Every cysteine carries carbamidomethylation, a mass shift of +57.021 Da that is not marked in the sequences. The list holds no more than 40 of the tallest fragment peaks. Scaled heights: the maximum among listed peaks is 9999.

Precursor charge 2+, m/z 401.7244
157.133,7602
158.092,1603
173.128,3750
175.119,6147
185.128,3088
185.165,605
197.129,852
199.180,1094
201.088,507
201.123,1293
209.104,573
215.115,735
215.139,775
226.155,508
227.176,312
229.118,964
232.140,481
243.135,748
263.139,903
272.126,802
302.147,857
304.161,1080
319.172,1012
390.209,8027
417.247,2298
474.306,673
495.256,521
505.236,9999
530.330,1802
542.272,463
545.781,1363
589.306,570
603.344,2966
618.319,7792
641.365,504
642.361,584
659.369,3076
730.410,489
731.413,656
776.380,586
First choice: ALIDASGR
Est. probability: 0.99
Modified residues: none; Chemical formula: C33H59N11O12; Precursor error: -0.3 ppm; Source protein: Ribulose-phosphate 3-epimerase (rpe, Q9I5T1); Protein's organism: Pseudomonas aeruginosa
Interpreted peaks: 175.119 = y1; 232.140 = y2; 319.172 = y3; 390.209 = y4; 505.236 = y5; 618.319 = y6; 185.128 = b2; 158.092 = y1-17; 215.115 = y2-17; 302.147 = y3-17; 157.133 = a2; 199.180 = internal LI-28; 201.123 = internal ID-28; 227.176 = internal LI; 229.118 = internal ID

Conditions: This one is from Pseudomonas aeruginosa PAO1. Sample details: material: cells; medium: M9 minimal medium; time: 16 h (mid-log phase). Proteins were cut into peptides with trypsin. For these measurements the instrument was Q Exactive.